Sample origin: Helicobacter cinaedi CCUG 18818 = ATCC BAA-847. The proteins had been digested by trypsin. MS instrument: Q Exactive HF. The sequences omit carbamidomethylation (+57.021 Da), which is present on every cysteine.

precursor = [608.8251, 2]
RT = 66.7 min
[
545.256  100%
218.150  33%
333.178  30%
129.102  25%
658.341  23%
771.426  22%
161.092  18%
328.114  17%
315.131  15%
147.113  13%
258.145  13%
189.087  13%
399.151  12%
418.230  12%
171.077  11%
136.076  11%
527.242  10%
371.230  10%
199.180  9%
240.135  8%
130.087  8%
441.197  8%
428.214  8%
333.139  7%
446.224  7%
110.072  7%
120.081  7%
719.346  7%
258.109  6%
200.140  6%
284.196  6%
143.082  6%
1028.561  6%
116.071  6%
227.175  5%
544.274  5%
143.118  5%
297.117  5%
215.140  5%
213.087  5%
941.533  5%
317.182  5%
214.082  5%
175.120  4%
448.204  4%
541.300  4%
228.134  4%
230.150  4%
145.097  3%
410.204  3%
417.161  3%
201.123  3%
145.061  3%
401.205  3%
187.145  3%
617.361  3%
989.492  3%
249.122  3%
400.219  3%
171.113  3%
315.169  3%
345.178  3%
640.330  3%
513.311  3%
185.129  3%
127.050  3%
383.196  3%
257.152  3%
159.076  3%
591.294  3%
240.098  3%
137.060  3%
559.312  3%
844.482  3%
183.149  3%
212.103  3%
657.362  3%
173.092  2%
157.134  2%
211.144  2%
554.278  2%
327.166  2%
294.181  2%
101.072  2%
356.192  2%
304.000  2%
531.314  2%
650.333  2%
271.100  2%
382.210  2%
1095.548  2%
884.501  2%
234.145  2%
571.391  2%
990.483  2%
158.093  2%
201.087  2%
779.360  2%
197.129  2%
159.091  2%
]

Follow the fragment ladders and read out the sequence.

With a charge of 2+, the precursor at m/z 608.8251 amounts to 1215.636 Da as a neutral molecule.

The y-ion series, read from the C-terminus, with a start of 19.018 (water plus a proton):
y1 147.113: +128.095 = K
y2 218.150: +71.037 = A
y3 333.178: +115.028 = a mass that would fit D
y4 448.204: +115.026 = D
y5 545.256: +97.052 = P
y6 658.341: +113.085 = L/I
y7 771.426: +113.085 = L/I
y8 884.501: +113.075 = L/I
y9 941.533: +57.032 = G
y10 1028.561: +87.028 = S
From: last y ion; to: whole peptide (MH+); difference: 188.08 = a gap that fits G + M, or S + T (order open)

For the b series, read from the N-terminus and start from a proton (1.007):
b2 189.087: +188.080 = a gap that fits G + M, or S + T (order open)
b4 333.139: +144.052 = a gap that fits G + S (order open)
b5 446.224: +113.085 = L/I
b6 559.312: +113.088 = L/I

Result: [188.080 Da]SGLLLPD[115.028 Da]AK, incomplete where a mass is shown. L is written for L/I.

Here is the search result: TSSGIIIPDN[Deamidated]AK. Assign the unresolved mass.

188.080 = TS (calculated 188.080)
115.028 = N[Deamidated] (calculated 115.027)
Whole peptide: calculated 1215.635 Da, measured 1215.636.

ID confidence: almost certain
Fragment annotation: y1 147.113, y2 218.150, y3 333.178, y4 448.204, y5 545.256, y6 658.341, y7 771.426, y8 884.501, y9 941.533, y10 1028.561, b2 189.087, b4 333.139, b5 446.224, b6 559.312, y1-H2O 129.102, y1-NH3 130.087, y2-H2O 200.140, y2-NH3 201.123, y3-H2O 315.169, y5-H2O 527.242, y6-H2O 640.330, b2-H2O 171.077, b3-H2O 258.109, b4-H2O 315.131, b5-H2O 428.214, b6-H2O 541.300, a2 161.092, a5 418.230, a6 531.314, int(SG-H2O) 127.050, int(GI-CO) 143.118, int(SG) 145.061, int(GI) 171.113, int(IP-CO) 183.149, int(II-CO) 199.180, int(IP) 211.144, int(PD) 213.087, int(II) 227.175, int(SGI-H2O) 240.135, int(SGI) 258.145, int(GII) 284.196, int(PDN[Deamidated]) 328.114, int(SSGI) 345.178, int(SGII) 371.230, int(PDN[Deamidated]A) 399.151, int(IPDN[Deamidated]) 441.197